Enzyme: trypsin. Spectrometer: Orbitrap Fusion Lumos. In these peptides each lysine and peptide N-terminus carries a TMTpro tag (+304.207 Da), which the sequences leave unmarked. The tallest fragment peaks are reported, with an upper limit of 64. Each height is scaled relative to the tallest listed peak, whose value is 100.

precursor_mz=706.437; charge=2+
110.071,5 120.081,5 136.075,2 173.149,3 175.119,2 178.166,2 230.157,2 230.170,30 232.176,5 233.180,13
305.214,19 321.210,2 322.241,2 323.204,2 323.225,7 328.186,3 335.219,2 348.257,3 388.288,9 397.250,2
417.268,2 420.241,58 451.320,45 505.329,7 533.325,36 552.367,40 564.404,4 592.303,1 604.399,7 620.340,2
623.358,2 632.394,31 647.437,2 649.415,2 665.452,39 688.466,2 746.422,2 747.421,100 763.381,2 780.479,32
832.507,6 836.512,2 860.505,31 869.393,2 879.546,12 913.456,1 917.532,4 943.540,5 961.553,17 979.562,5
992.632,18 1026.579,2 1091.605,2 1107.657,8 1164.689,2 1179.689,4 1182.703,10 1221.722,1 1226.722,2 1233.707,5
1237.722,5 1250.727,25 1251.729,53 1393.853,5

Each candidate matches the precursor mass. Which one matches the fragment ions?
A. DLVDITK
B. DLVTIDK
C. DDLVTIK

Result: A, DLVDITK.

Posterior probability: 99%
Ions assigned: tag ion at 305.214 | int LVD at 328.186 | b1 at 420.241 | y1 at 451.320 | a2 at 505.329 | b2 at 533.325 | y2 at 552.367 | a3 at 604.399 | b3 at 632.394 | y3-18 at 647.437 | y3 at 665.452 | b4 at 747.421 | y4 at 780.479 | a5 at 832.507 | b5 at 860.505 | y5 at 879.546 | b6-18 at 943.540 | b6 at 961.553 | y6 at 992.632